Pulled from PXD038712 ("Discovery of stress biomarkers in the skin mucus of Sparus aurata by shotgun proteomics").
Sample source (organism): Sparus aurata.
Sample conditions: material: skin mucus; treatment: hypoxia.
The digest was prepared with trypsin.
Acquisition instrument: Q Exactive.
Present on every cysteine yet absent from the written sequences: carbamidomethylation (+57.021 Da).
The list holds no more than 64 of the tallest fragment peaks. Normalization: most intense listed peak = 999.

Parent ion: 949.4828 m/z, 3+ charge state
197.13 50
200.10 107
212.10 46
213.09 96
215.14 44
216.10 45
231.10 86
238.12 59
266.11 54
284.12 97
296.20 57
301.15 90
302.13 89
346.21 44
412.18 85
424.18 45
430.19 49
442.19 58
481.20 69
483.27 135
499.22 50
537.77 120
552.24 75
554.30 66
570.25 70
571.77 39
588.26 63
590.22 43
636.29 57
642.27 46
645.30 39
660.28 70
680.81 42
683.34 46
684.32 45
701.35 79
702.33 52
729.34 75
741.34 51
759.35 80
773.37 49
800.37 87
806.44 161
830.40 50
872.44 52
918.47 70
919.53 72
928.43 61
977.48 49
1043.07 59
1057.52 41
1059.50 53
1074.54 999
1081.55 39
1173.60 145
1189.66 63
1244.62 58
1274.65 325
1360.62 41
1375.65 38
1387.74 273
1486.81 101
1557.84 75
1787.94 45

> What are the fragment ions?
346.21	y3 +AQK
483.27	y4 +H
554.30	y5 +A
977.48	y8 +FEF
1074.54	y9 +P
537.77	y9(2+)
1173.60	y10 +V
1274.65	y11 +T
1387.74	y12 +I
1486.81	y13 +V
1557.84	y14 +A
1787.94	y16 +TE
231.10	b2 +ET
302.13	b3 +A
430.19	b4 +Q
588.26	b6 +SA
701.35	b7 +L
1059.50	b11
1360.62	b14 +TEA
213.09	b2-H2O
284.12	b3-H2O
412.18	b4-H2O
499.22	b5-H2O
570.25	b6-H2O
683.34	b7-H2O
684.32	b7-NH3
741.34	b8-NH3
197.13	int VP
200.10	int AQ
215.14	int IT
216.10	int QS
301.15	int TAQ
729.34	int PFEFAH

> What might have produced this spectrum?
#1 ETAQSALGSDVTEAVITVPFEFAHAQK [confident]